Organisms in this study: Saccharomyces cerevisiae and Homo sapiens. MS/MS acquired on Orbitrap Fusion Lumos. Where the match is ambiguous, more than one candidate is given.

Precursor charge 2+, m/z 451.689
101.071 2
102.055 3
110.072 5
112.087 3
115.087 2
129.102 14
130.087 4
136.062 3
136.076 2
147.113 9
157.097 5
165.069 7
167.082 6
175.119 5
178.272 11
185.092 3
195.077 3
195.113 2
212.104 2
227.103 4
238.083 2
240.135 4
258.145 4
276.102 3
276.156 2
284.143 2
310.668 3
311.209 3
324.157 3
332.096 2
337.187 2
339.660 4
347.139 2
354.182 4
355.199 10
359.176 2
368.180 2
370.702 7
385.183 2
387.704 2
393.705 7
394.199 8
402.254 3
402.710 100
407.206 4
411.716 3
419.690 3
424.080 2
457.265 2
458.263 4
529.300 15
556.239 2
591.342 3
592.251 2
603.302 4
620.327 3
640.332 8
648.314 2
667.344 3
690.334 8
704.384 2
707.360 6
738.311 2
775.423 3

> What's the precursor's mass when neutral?
The calculation (m/z − 1.00728) × 2 returns 901.363 Da.

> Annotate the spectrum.
- y5-H3PO4, 529.300
- y1-H2O, 129.102
- y1, 147.113
- y1-NH3, 130.087
- y4-H3PO4, 458.263
- y2-H2O, 258.145
- b2, 276.102
- p-CH4SO^2+, 419.690
- immonium E, 102.055
- y6-NH3, 738.311
- b2-CH4SO, 212.104
- y2, 276.156
- y4, 556.239
- immonium Q, 101.071
- b3, 347.139

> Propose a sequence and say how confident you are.
M[Oxidation]QAS[Phospho]IEK (prob. 99%)

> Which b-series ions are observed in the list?
b2 and b3.

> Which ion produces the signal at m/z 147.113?
m/z: 147.113 | Ion: y1 | Description: the last residue (K), charge 1+

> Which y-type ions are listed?
y1, y2 and y4.